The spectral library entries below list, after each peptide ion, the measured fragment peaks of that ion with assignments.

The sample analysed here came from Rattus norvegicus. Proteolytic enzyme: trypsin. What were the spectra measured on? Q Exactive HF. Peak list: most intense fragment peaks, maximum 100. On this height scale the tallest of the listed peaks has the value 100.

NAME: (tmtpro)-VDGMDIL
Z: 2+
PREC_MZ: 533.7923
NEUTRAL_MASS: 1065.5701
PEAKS
120.081 / 2
161.074 / 1 = internal-GM-CO
189.069 / 1 = internal-GM
201.123 / 7 = internal-DI-CO
229.118 / 1 = internal-DI
230.170 / 2
233.180 / 1
245.186 / 4 = y2
247.075 / 2 = internal-MD
304.096 / 2 = internal-DGM
305.214 / 3 = whole tag
307.185 / 2
348.257 / 1
376.288 / 4 = a1
404.283 / 13 = b1
419.123 / 1 = internal-DGMD
451.320 / 2
519.310 / 15 = b2
576.331 / 34 = b3
601.363 / 1
624.368 / 1
654.378 / 1
679.377 / 6 = a4
689.361 / 2 = b4-H2O
707.371 / 15 = b4
750.414 / 3
804.388 / 1 = b5-H2O
822.398 / 100 = b5
935.482 / 2 = b6
Reliability: 99%

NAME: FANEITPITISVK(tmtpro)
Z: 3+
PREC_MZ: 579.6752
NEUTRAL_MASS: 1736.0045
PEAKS
110.071 / 3
120.081 / 37 = imm(F)
136.076 / 4
159.113 / 15 = internal-SV-CO
169.133 / 1
171.113 / 2 = internal-TP-CO
173.128 / 2 = internal-IS-CO
175.119 / 1
183.113 / 2 = internal-IS-H2O
183.149 / 12 = internal-PI-CO
186.087 / 2 = internal-AN
187.107 / 2 = internal-SV
187.144 / 17 = internal-IT-CO
191.118 / 12 = a2
197.128 / 2 = internal-IT-H2O
199.108 / 2 = internal-TP
201.123 / 3 = internal-IS
211.144 / 6 = internal-PI
215.139 / 8 = internal-IT
216.098 / 3 = internal-NE-CO
219.113 / 9 = b2
226.082 / 3 = internal-NE-H2O
230.170 / 7
232.177 / 1
233.180 / 3
243.134 / 1 = internal-EI
244.093 / 10 = internal-NE
249.123 / 1
284.160 / 8 = internal-TIS-H2O
294.181 / 19 = internal-ITP-H2O
298.103 / 1
302.171 / 3 = internal-TIS
305.214 / 6 = whole tag
312.191 / 14 = internal-ITP
315.130 / 5 = internal-ANE
323.225 / 2
326.171 / 2
333.155 / 7 = b3
339.166 / 2 = internal-NEI-H2O
348.256 / 2
357.176 / 7 = internal-NEI
383.192 / 2
388.288 / 4
395.229 / 6
400.217 / 2
411.186 / 2
413.238 / 4 = internal-TPIT
428.214 / 3 = internal-ANEI
434.203 / 4 = a4
440.213 / 2
450.317 / 4
451.319 / 100 = y1
458.224 / 4 = internal-NEIT
462.198 / 15 = b4
494.225 / 2
494.296 / 2
508.312 / 2
512.231 / 2
530.261 / 5
545.235 / 6
547.287 / 5 = a5
550.388 / 40 = y2
558.252 / 3 = b5-NH3
562.351 / 4
563.246 / 5
575.282 / 7 = b5
613.296 / 3
619.409 / 4 = y3-H2O
631.306 / 4
636.417 / 3
637.420 / 77 = y3
641.292 / 7
648.334 / 3 = a6
658.319 / 13 = b6-H2O
659.301 / 8 = b6-NH3
676.329 / 16 = b6
737.516 / 1
738.345 / 1
750.504 / 12 = y4
755.371 / 5 = b7-H2O
756.359 / 2 = b7-NH3
773.382 / 9 = b7
833.540 / 2 = y5-H2O
850.600 / 2
851.551 / 11 = y5
869.441 / 2 = b8-NH3
874.430 / 2
886.466 / 5 = b8
928.469 / 4
951.647 / 4
964.637 / 1 = y6
969.504 / 3 = b9-H2O
970.495 / 1 = b9-NH3
987.514 / 3 = b9
1043.677 / 1 = y7-H2O
1061.688 / 2 = y7
1065.733 / 2
1110.572 / 1
1267.792 / 3
1310.838 / 2
Reliability: 99%